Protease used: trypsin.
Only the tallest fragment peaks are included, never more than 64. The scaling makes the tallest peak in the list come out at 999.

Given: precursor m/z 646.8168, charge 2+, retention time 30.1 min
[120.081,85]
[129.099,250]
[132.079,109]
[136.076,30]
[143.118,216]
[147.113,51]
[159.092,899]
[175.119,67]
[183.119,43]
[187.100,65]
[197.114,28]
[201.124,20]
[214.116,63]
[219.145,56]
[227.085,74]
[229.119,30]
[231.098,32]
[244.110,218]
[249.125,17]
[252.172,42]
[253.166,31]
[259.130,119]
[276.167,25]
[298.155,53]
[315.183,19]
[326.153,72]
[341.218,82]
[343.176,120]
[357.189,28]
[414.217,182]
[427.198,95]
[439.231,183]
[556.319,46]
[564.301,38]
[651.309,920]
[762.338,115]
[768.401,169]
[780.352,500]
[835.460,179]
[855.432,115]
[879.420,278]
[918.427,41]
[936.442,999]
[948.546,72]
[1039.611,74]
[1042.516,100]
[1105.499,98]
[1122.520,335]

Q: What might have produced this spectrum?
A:
1. AVWGVEPDYTR, confident, 99%

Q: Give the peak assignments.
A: {"Imm-Y": 136.076, "a2": 143.118, "Imm-W": 159.092, "y1": 175.119, "internal VE-CO": 201.124, "internal VE": 229.119, "internal WG": 244.110, "y2": 276.167, "internal VWG": 343.176, "b3": 357.189, "b4": 414.217, "y3": 439.231, "y5": 651.309, "y6-H2O": 762.338, "y6": 780.352, "y7": 879.420, "y8-H2O": 918.427, "y8": 936.442, "y9-NH3": 1105.499, "y9": 1122.520}

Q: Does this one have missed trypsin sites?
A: None.

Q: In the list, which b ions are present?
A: b3 and b4.

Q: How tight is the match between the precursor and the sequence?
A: -0.5 ppm, based on a calculated m/z of 646.8171.